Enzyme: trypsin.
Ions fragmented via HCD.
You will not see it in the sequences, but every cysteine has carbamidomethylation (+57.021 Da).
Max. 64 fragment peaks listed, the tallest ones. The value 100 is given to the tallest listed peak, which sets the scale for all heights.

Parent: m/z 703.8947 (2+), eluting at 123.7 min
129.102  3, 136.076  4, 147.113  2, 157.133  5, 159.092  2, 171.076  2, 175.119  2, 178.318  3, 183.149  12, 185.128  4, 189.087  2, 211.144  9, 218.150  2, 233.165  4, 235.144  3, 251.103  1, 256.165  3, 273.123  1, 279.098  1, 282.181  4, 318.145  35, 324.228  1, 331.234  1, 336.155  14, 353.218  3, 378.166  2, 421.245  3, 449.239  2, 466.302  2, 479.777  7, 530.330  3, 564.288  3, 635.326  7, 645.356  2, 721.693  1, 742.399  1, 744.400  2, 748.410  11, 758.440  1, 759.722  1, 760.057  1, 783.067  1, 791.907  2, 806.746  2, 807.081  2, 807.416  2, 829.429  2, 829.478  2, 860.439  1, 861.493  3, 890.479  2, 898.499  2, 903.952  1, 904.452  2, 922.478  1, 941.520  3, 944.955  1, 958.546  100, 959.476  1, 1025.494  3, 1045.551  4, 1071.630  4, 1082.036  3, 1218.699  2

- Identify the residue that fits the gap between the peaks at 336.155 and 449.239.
  That is a gap of 113.084, so it matches leucine or isoleucine (L/I) (residue mass 113.084).

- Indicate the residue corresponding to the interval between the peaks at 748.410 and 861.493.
  The peaks are 113.083 apart, matching leucine or isoleucine (L/I) with residue mass 113.084.

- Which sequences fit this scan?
  STFIPILANGFAR [confident, 99%]

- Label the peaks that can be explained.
  175.119 (y1), 564.288 (y5), 635.326 (y6), 748.410 (y7), 861.493 (y8), 958.546 (y9), 479.777 (y9²⁺), 1071.630 (y10), 1218.699 (y11), 189.087 (b2), 336.155 (b3), 449.239 (b4), 941.520 (y9-NH3), 171.076 (b2-H2O), 318.145 (b3-H2O), 421.245 (a4), 183.149 (internal IP-CO), 211.144 (internal IP), 324.228 (internal IPI)
Further peaks fit a co-eluting peptide: IAPLAALLDQSHGITEHSEALDAQLAK/4 at m/z 703.88, with 147.113 (y1), 185.128 (b2), 218.150 (y2), 282.181 (b3), 331.234 (y3), 466.302 (b5), 530.330 (y5), 645.356 (y6), 758.440 (y7), 829.478 (y8), 1045.551 (y10)